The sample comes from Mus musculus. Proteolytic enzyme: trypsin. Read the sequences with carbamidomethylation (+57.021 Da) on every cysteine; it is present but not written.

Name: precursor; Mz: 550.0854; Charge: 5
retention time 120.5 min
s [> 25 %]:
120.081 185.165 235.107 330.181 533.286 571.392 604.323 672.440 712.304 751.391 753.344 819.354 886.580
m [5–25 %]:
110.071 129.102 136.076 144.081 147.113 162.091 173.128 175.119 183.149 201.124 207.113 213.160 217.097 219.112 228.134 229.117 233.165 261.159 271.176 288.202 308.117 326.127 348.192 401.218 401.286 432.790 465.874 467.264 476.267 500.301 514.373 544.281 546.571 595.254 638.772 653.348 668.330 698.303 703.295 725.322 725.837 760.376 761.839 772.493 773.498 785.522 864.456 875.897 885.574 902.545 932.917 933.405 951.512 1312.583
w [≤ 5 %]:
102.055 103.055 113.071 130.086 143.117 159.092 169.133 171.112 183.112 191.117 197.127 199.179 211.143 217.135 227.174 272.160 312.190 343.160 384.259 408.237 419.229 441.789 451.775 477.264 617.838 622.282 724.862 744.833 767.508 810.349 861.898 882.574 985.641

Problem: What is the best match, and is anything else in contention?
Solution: GMHPNKEEHESFVDINPLTGIILR (0.99)

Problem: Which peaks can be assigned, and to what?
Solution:
immonium E 102.055
immonium H 110.071
immonium F 120.081
y1 175.119
y2-NH3 271.176
internal LTG 272.160
y2 288.202
b3-H2O 308.117
internal PLT 312.190
b3 326.127
internal DIN 343.160
y3-NH3 384.259
y3 401.286
y8-H2O 2+ 432.790
y8 2+ 441.789
y4 514.373
b14 3+ 546.571
y5 571.392
b10 2+ 595.254
b16 3+ 622.282
b11 2+ 638.772
y6 672.440
b12-H2O 2+ 703.295
b12 2+ 712.304
b13 2+ 761.839
y7-H2O 767.508
y7 785.522
b14-H2O 2+ 810.349
b14 2+ 819.354
b15 2+ 875.897
y8 882.574
b16 2+ 932.917

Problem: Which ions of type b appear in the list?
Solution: b3, b10, b11, b12, b13, b14, b15 and b16.

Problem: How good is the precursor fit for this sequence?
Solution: Since the calculated m/z is 550.0854, the error works out to -0.1 ppm.